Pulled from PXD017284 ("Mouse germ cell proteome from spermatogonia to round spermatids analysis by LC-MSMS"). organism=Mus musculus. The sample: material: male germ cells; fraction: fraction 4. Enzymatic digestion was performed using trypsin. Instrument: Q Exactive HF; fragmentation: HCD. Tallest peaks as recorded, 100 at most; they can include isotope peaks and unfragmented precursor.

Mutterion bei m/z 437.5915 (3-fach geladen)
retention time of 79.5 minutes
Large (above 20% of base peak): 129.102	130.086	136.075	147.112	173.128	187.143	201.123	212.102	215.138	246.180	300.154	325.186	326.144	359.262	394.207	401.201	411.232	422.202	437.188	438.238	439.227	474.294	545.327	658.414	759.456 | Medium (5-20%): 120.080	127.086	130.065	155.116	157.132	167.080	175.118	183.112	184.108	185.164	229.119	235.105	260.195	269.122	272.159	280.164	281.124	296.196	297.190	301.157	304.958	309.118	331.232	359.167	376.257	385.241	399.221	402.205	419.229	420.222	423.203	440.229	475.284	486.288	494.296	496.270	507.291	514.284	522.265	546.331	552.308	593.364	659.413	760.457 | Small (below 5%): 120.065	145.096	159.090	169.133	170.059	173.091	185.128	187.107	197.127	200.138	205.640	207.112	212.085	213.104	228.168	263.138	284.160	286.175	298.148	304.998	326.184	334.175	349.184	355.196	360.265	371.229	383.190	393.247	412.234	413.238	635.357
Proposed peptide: GGPNIITLADIVK
How sure: almost certain
PTMs: none
Bond coverage: 10 of 12
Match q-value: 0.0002
From protein: Casein kinase II subunit alpha (Csnk2a1, Q60737)
Organism: Mus musculus
Measured neutral mass: 1309.753 Da
Ions assigned: 129.10 y1-H2O, 130.09 y1-NH3, 147.11 y1, 157.13 int(LA-CO), 184.11 a3, 185.13 int(LA), 187.14 int(IT-CO), 197.13 int(IT-H2O), 201.12 int(DI-CO), 212.10 b3, 213.10 b3 iso1, 215.14 int(IT), 228.17 y2-H2O, 229.12 int(DI), 246.18 y2, 269.12 int(GPN), 286.18 int(TLA), 298.15 a4, 300.15 int(LAD), 301.16 int(LAD) iso1, 309.12 b4-NH3, 325.19 int(PNI), 326.14 b4, 359.26 y3, 360.27 y3 iso1, 371.23 y7-H2O++, 399.22 int(ADIV), 401.20 int(TLAD), 402.21 int(TLAD) iso1, 411.23 a5, 412.23 a5 iso1, 413.24 int(LADI), 422.20 b5-NH3, 423.20 b5-NH3 iso1, 439.23 b5, 440.23 b5 iso1, 474.29 y4, 545.33 y5, 546.33 y5 iso1, 552.31 b6, 658.41 y6, 659.41 y6 iso1, 759.46 y7, 760.46 y7 iso1